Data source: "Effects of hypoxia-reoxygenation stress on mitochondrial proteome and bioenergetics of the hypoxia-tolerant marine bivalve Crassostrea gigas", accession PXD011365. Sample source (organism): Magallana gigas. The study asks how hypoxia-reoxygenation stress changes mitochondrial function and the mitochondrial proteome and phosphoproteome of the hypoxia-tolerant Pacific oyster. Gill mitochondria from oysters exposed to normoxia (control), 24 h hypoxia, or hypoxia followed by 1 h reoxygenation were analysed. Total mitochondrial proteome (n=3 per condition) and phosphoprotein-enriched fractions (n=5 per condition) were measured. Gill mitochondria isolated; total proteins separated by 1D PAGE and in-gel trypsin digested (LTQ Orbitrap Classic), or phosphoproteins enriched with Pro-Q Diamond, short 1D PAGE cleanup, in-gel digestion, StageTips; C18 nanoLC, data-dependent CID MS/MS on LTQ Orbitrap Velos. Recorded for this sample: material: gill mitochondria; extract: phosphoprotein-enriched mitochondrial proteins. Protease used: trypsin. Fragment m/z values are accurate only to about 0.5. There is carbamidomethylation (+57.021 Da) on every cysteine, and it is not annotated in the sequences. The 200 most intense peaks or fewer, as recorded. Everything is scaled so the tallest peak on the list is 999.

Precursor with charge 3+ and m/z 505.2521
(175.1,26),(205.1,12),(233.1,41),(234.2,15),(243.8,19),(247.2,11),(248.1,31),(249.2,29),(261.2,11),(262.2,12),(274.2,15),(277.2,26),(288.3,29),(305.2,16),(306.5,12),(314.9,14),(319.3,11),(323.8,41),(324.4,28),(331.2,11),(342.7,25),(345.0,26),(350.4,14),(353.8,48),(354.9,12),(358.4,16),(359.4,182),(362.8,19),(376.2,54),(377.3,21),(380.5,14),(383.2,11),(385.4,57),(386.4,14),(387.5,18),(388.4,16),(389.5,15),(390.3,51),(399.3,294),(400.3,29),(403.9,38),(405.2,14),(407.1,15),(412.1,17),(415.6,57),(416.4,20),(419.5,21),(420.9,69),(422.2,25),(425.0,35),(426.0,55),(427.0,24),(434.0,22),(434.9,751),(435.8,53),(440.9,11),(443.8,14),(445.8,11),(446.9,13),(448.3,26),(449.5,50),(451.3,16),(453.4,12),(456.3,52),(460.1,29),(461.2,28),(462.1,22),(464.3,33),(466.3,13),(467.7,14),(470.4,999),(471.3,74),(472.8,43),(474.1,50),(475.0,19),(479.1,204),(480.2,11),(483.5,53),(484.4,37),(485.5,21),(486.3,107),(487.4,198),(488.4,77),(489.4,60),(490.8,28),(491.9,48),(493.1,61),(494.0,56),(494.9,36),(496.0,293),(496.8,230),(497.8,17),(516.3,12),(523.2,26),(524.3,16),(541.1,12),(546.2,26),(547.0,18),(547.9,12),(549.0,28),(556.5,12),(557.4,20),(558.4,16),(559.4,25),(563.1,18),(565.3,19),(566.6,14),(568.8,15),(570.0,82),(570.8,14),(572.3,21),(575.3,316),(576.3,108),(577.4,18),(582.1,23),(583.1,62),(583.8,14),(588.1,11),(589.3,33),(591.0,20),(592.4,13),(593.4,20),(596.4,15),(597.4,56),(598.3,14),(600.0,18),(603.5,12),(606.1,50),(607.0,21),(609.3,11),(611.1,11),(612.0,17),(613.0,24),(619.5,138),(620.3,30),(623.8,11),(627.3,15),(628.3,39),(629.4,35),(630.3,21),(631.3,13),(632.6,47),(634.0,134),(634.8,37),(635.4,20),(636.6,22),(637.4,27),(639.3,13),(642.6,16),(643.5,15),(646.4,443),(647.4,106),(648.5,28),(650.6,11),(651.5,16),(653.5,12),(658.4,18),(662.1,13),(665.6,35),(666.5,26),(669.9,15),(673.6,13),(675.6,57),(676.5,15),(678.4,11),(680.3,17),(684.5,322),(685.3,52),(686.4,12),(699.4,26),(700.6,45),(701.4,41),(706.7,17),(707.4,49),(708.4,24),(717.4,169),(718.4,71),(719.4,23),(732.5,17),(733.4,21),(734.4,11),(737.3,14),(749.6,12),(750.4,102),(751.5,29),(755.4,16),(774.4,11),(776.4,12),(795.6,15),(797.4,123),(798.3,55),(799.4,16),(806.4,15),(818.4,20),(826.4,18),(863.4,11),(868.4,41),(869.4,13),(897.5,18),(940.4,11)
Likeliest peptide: DHISACIAAAQQTK
How sure: 99%
Alternative assignments: -
Modified residues: only the fixed ones; Chemical formula: C62H104N20O22S; Mass error: -0.7 ppm; Matched intensity: 48%; Backbone bonds with an ion: 7 of 13; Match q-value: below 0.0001; Measured neutral mass: 1512.734 Da; Residues whose order the peaks leave open: D1-A5, C6-I7, A10-Q11
Assigned peaks:
mz,ion
470.4,b(9)++
434.9,b(8)++
646.4,y(6)
684.5,b(13)++
575.3,y(5)
399.3,b(7)++
496.0,y(9)++
359.4,y(7)++
717.4,y(7)
634.0,b(12)++
797.4,b(7)
576.3,y(5) M+1
486.3,y(4)-H2O
647.4,y(6) M+1
570.0,b(11)++
718.4,y(7) M+1
798.3,b(7) M+1
376.2,y(3)
868.4,b(8)
248.1,y(2)
869.4,b(8) M+1